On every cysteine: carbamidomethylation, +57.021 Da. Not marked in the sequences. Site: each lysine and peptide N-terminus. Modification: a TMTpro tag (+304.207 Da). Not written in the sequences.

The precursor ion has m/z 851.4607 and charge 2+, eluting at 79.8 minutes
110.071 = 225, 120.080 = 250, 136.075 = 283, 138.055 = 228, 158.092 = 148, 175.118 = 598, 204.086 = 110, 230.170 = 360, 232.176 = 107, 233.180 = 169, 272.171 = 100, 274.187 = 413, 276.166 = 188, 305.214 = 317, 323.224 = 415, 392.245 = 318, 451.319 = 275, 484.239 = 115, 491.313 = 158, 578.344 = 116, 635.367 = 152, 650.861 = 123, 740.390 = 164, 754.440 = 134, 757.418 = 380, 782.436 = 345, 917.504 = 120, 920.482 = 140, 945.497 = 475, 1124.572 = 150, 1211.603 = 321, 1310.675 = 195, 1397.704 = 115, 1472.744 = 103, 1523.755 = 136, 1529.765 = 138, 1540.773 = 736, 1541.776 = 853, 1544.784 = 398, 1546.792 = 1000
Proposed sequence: SVSGFYPGSIEVR - secure
Formula: C71[13C]7H121N17[15N]2O23 | Calculated mass: 1700.9058 Da | Matched intensity: 48% | Bonds covered: 8 of 12 | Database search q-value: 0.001 | Measured neutral mass: 1700.907 Da | Residues whose order the peaks leave open: P7-E11
Peak annotations: immonium F (120.080), immonium Y (136.075), y1-NH3 (158.092), y1 (175.118), y2 (274.187), whole tag (305.214), b1 (392.245), internal-PGSIE (484.239), b2 (491.313), b3 (578.344), b4 (635.367), y7-NH3 (740.390), a5 (754.440), y7 (757.418), b5 (782.436), a6 (917.504), y8 (920.482), b6 (945.497), y10 (1124.572), y11 (1211.603), y12 (1310.675)

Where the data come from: The sample under study is from Homo sapiens. Proteins were digested with trypsin. The instrument in this experiment was Orbitrap Exploris 480; ions were fragmented by HCD.